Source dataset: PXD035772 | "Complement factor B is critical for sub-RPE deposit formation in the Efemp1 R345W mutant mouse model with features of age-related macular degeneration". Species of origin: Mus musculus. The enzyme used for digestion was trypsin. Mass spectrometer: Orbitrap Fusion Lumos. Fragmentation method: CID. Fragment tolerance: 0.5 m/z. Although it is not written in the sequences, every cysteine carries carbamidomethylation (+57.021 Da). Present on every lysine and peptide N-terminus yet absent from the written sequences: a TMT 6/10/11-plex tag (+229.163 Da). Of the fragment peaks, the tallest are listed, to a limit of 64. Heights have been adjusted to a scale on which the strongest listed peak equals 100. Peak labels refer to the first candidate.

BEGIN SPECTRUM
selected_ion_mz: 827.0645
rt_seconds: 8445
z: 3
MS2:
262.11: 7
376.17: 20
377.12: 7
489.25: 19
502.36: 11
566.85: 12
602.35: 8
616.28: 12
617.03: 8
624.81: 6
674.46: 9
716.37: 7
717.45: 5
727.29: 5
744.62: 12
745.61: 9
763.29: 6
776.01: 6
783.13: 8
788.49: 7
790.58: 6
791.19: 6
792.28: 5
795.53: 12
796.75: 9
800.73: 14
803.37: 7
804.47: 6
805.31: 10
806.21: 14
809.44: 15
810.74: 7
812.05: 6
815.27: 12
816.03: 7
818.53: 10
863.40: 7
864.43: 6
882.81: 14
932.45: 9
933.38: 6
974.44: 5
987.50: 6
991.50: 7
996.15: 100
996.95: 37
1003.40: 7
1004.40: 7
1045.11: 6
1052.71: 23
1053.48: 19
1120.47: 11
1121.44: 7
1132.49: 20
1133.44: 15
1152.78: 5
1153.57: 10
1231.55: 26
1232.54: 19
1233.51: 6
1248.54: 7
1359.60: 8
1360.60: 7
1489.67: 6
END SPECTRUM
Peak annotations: 996.15 b15(2+), 1231.55 b9, 1052.71 b16(2+), 1132.49 b8, 376.17 y3, 489.25 y4, 1232.54 b9 iso1, 1133.44 b8 iso1, 882.81 b13(2+), 566.85 b8(2+), 744.62 b11(2+), 1120.47 y9, 502.36 b7(2+), 674.46 y11(2+) or b4, 932.45 b6, 602.35 y5, 1359.60 b10, 1003.40 b7, 1248.54 y10, 262.11 y2, 1121.44 y9 iso1, 716.37 y6, 863.40 y7, 377.12 y3 iso1, 991.50 y8, 1360.60 b10 iso1, 803.37 b5, 624.81 y10(2+), 933.38 b6 iso1, 974.44 y8-NH3
Ranked matches:
1. LSEDEEAEVQEQM[+15.9949]NLLNSR - 0.99
Mods: oxidation on M13
Theoretical neutral mass: 2478.1747 Da
Explained intensity: 58%
Cleavages seen: 13 of 18
Organism: Mus musculus
Observed mass: 2478.172 Da